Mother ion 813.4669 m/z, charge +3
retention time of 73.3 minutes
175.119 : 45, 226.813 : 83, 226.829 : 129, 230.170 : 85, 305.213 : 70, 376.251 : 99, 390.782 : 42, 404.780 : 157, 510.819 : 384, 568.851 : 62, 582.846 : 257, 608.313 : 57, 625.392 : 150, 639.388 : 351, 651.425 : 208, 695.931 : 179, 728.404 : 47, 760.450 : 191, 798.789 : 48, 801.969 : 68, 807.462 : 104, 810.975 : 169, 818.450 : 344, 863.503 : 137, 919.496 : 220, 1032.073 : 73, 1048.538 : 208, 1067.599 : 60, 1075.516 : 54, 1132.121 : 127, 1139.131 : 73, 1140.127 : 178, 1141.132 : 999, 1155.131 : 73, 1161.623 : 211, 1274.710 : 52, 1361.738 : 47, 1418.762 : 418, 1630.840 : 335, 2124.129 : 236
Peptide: (tmtpro)-AK(tmtpro)PDGSIIETPITANFR
Confidence: 0.99
Not ruled out: none in contention
Modifications: a TMTpro tag on the N-terminus and a TMTpro tag on K2; Error: -1.5 ppm; Cleavages seen: 11 of 16; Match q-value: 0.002; Measured neutral mass: 2437.379 Da; Specificity: one end was not made by the enzyme; Residues the ladder does not order: P3-D4, P11-I12, T13-F16
Identified fragments: 175.119 is y1 | 305.213 is whole tag | 376.251 is b1 | 404.780 is b2^2+ | 510.819 is b4^2+ | 582.846 is b6^2+ | 608.313 is y5 | 639.388 is b7^2+ | 695.931 is b8^2+ | 760.450 is b9^2+ | 801.969 is b10-H2O^2+ | 807.462 is parent-H2O^3+ | 810.975 is b10^2+ | 818.450 is y7 | 919.496 is y8 | 1032.073 is y16^2+ | 1048.538 is y9 | 1161.623 is y10 | 1274.710 is y11 | 1361.738 is y12 | 1418.762 is y13 | 1630.840 is y15

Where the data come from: Digestion of the proteins employed trypsin. Acquisition instrument: Orbitrap Fusion Lumos.